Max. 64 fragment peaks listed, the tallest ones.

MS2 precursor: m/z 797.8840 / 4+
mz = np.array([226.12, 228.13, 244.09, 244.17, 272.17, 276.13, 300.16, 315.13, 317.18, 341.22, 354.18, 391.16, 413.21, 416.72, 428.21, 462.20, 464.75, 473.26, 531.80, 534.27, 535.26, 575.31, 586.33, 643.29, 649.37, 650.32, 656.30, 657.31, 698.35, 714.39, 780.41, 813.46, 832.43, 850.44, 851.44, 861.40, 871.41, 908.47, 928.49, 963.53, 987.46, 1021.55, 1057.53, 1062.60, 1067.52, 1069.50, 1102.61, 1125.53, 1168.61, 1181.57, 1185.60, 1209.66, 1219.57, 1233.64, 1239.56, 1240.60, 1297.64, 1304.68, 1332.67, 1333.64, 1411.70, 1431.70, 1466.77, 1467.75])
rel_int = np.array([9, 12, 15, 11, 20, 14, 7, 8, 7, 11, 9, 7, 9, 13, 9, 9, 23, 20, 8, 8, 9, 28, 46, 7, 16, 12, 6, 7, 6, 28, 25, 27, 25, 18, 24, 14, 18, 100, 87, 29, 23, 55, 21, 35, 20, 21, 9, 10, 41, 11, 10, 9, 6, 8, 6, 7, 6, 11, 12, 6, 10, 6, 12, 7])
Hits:
  IVQAGDKDLDGQLDFEEFVHYLQDHEK [high]
Monoisotopic mass: 3187.5098 Da
Precursor mass error: -0.9 ppm
Share of listed intensity explained: 9%
Cleavages seen: 7 of 26
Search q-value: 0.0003
Taxon: Mus musculus
Neutral mass: 3187.507 Da
What each peak is: b3 at 341.22 | y3 at 413.21 | y8++ at 535.26 | y5 at 656.30 | y17++ at 1067.52 | y8 at 1069.50 | y19++ at 1181.57 | b12 at 1240.60 | y10-H2O at 1297.64
Apparently also in the isolation window: IADQFLGAMYTLPR, 2+, precursor 798.42. Ions: y2 at 272.17 | b3 at 300.16 | y5 at 649.37 | y6 at 780.41 | y7 at 851.44 | y8 at 908.47 | y9 at 1021.55 | y12 at 1411.70

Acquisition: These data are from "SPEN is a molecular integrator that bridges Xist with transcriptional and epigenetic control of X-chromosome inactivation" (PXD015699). The sample under study is from Mus musculus. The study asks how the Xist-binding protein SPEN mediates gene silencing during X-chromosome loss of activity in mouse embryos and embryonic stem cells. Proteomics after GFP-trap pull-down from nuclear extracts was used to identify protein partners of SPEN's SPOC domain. Digestion was done with trypsin. The spectra come from Q Exactive HF-X, and fragmentation was by HCD.